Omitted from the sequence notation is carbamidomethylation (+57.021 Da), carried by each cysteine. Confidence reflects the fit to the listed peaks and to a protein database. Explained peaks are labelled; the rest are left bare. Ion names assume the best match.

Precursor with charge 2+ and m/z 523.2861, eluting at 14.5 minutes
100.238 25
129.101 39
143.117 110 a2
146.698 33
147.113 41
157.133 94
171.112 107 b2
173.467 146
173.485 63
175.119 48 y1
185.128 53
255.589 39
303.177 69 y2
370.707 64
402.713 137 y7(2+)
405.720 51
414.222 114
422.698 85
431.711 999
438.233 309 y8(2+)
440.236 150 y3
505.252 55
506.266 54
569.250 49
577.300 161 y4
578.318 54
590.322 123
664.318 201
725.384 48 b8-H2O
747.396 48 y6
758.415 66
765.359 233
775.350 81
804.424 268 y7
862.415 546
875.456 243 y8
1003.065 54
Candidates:
  GLAGGLHHQR | 0.99
Elemental formula: C44H72N18O12 | Calculated mass: 1044.5577 Da | Bonds covered: 7 of 9 | Neutral mass: 1044.558 Da | Residues whose order the peaks leave open: G1-L2, G5-L6

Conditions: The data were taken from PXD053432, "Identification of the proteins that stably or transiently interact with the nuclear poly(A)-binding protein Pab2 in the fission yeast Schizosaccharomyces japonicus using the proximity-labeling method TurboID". Organism(s): Schizosaccharomyces japonicus. Experimental condition: material: vegetative cells; genotype: Pab2-TurboID fusion; treatment: bait: Pab2-TurboID proximity labeling; extract: streptavidin enrichment of biotinylated proteins. Enzymatic digestion was performed using trypsin. Spectra from Orbitrap Fusion, fragmentation method HCD.